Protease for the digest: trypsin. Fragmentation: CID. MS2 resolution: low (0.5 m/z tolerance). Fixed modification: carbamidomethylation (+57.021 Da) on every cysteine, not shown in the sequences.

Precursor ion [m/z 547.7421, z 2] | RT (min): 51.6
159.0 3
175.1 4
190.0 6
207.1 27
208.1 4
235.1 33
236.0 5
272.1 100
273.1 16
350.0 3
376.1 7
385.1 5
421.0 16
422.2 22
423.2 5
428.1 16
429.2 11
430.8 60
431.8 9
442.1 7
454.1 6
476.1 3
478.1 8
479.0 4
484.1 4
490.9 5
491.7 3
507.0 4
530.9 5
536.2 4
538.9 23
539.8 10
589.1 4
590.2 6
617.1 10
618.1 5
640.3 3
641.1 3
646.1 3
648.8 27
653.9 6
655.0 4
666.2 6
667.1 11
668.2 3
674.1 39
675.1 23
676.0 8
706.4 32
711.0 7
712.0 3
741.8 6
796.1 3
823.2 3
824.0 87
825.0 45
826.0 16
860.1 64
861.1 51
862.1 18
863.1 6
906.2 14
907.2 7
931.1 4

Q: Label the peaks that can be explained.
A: Imm-W at 159.0, a2 at 207.1, b2 at 235.1, b3 at 421.0, y6++ at 430.8, y3 at 454.1, b4 at 478.1, b4 13C at 479.0, y4 at 617.1, y4 13C at 618.1, y5 at 674.1, y5 13C at 675.1, y6 at 860.1

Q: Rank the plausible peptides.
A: YAWGYCFK, very high, 99%

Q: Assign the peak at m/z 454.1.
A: Peak at m/z 454.1, assigned y3: the last 3 residues (CFK), charge 1+.

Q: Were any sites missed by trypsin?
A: No.

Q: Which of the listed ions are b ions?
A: b2, b3 and b4.